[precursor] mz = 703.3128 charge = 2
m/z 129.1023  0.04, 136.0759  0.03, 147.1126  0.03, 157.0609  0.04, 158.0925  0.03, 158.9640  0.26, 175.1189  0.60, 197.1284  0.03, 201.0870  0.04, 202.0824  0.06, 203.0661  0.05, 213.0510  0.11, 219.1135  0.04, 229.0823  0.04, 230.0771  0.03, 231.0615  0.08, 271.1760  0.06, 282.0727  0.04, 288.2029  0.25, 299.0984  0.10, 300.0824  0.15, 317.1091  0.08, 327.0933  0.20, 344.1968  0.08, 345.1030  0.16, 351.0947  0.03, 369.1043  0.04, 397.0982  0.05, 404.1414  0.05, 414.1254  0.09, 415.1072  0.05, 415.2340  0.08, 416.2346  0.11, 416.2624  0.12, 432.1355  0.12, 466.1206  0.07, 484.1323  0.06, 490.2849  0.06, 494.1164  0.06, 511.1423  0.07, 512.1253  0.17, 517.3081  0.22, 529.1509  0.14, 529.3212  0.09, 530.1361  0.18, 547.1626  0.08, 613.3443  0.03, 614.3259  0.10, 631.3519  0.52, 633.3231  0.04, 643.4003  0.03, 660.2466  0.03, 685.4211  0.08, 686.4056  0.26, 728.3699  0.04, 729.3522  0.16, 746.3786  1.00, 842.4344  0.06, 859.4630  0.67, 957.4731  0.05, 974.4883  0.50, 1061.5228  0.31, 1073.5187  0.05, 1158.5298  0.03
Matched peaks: 175.1189 is y1 +R; 288.2029 is y2 +I; 416.2624 is y3 +Q; 517.3081 is y4 +T; 631.3519 is y5 +N; 746.3786 is y6 +D; 859.4630 is y7 +L; 974.4883 is y8 +D; 1061.5228 is y9 +S; 231.0615 is b2 +S(+27.99)D; 345.1030 is b3 +N; 432.1355 is b4 +S; 547.1626 is b5 +D; 660.2466 is b6 +L; 158.0925 is y1-NH3; 271.1760 is y2-NH3; 613.3443 is y5-H2O; 614.3259 is y5-NH3; 728.3699 is y6-H2O; 729.3522 is y6-NH3; 842.4344 is y7-NH3; 1158.5298 is y10-NH3; 213.0510 is b2-H2O; 327.0933 is b3-H2O; 414.1254 is b4-H2O; 415.1072 is b4-NH3; 529.1509 is b5-H2O; 530.1361 is b5-NH3; 203.0661 is a2; 317.1091 is a3; 404.1414 is a4; 202.0824 is NS internal; 230.0771 is DN internal
Best candidate: S(+27.99)DNSDLDNTQIR, 55%; alternatively (+27.99)-SDNSDLDNTQIR, 35%
Too few site-determining ions to place the modification firmly.
Protein: Putative Surface associated S-layer protein (NCAV_0187, A0A2K5AP30)
Organism: Candidatus Nitrosocaldus
Precursor neutral mass: 1404.611 Da

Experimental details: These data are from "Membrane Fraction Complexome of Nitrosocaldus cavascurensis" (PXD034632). Taxon: Candidatus Nitrosocaldus cavascurensis. Conditions of this sample: material: cell membrane fraction; medium: freshwater medium with 1 mM ammonium chloride and 1 mM pyruvate; setting: bioreactor batch culture at 68 °C, pH 7.0; extract: n-dodecyl-beta-D-maltoside solubilized membrane proteins, blue-native PAGE gel bands. Enzyme: trypsin. The spectra were recorded on Q Exactive HF. Fragments with a clear isotope pattern were recalculated as singly charged ions.